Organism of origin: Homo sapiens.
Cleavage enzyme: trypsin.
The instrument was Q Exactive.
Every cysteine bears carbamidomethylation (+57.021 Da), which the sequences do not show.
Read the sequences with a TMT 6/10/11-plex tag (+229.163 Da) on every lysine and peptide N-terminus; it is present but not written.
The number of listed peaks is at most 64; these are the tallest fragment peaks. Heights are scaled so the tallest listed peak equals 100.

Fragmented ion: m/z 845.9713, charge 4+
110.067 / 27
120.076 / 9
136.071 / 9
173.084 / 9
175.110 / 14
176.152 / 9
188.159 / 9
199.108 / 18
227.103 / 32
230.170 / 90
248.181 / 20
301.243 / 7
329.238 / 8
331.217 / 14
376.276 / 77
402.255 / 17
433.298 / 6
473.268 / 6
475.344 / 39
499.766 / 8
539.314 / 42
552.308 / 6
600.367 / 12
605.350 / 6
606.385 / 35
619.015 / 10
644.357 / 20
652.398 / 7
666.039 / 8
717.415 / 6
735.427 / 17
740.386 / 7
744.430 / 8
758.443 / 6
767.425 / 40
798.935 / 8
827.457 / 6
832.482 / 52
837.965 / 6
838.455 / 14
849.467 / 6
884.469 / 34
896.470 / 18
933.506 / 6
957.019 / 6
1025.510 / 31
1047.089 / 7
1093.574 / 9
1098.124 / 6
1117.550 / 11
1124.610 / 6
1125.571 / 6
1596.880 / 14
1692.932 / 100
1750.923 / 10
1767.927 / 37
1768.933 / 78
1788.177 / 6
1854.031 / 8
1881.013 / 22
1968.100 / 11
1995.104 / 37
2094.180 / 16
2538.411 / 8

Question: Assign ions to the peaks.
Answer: {"y1+ +K": 376.276, "y2+ +V": 475.344, "y3+ +M": 606.385, "y4+ +E": 735.427, "y5+ +P": 832.482, "b1+ +T": 331.217, "b2+ +A": 402.255, "b3+ +H": 539.314, "b4+ +L": 652.398, "b5+ +D": 767.425, "b6+ +E": 896.470, "b7+ +E": 1025.510, "b12+": 1767.927, "b12++": 884.469, "b13+ +I": 1881.013, "b15++ +LV": 1047.089, "y4-H2O+": 717.415, "int. PE-CO": 199.108, "int. PE": 227.103, "int. NKGD": 644.357, "whole tag": 230.170, "b12+ M+1": 1768.933}

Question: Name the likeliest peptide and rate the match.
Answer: {"TAHLDEEVNKGDILVVATGQPEMVK": "high, 99%"}